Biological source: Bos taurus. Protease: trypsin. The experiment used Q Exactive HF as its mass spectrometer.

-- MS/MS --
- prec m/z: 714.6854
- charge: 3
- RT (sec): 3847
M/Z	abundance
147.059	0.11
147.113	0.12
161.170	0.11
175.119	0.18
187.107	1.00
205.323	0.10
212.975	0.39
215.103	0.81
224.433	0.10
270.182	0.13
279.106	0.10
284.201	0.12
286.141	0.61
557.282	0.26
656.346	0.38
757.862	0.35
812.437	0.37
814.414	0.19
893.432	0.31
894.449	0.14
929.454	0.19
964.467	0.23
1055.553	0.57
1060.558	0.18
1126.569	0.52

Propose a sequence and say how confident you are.
DVAAGTLC[+71.0371]DVAGWGVVSHTGR
Match confidence: near certain, 99%

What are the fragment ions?
a2 187.107
b2 215.103
b3 286.141
y10 1055.553
y11 1126.569
y6 656.346
y8 812.437
y14++ 757.862
y17++ 893.432
y5 557.282
y19++ 964.467
y15++ 814.414
y1 175.119